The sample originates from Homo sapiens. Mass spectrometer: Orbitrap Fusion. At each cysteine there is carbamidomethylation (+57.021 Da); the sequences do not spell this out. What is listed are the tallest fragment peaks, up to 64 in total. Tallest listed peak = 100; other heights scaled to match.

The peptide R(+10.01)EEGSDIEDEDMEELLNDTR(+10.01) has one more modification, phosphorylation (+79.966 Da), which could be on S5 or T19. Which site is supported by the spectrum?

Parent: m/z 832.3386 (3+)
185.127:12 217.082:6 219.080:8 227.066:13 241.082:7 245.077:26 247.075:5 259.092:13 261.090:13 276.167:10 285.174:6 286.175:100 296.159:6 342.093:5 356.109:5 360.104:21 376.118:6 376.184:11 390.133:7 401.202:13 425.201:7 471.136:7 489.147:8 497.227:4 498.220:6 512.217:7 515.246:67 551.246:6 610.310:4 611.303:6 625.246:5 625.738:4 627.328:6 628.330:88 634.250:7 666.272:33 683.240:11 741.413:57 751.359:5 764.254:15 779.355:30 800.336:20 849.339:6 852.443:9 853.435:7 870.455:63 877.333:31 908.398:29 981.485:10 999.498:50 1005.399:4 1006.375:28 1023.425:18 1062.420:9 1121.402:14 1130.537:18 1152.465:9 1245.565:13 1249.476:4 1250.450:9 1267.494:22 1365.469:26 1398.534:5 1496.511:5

The residue carrying it is S5: R(+10.01)EEGS(+79.97)DIEDEDMEELLNDTR(+10.01). ion(s): y_2 at 286.175, y_4 at 515.246 and y_5 at 628.330 | fits: S5 | does not fit: T19.

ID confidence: 0.99
Peak annotations: 185.127 is y_1; 286.175 is y_2; 401.202 is y_3; 515.246 is y_4; 628.330 is y_5; 741.413 is y_6; 870.455 is y_7; 999.498 is y_8; 1130.537 is y_9; 1245.565 is y_10; 296.159 is b_2; 425.201 is b_3; 764.254 is b_6; 877.333 is b_7; 1006.375 is b_8; 1121.402 is b_9; 1250.450 is b_10; 1365.469 is b_11; 683.240 is b_11^2; 1496.511 is b_12; 497.227 is y_4-H2O; 498.220 is y_4-NH3; 611.303 is y_5-NH3; 852.443 is y_7-H2O; 853.435 is y_7-NH3; 981.485 is y_8-H2O; 551.246 is b_5-H3PO4; 666.272 is b_6-H3PO4; 779.355 is b_7-H3PO4; 908.398 is b_8-H3PO4; 1023.425 is b_9-H3PO4; 512.217 is b_9-H3PO4^2; 1152.465 is b_10-H3PO4; 1267.494 is b_11-H3PO4; 634.250 is b_11-H3PO4^2; 1398.534 is b_12-H3PO4; 849.339 is a_7; 217.082 is int DT; 219.080 is int DM-CO; 227.066 is int ED-H2O; 241.082 is int EE-H2O; 245.077 is int ED; 247.075 is int DM; 259.092 is int EE; 261.090 is int ME; 342.093 is int DED-H2O; 360.104 is int DED; 376.118 is int EDM; 390.133 is int MEE; 489.147 is int EDED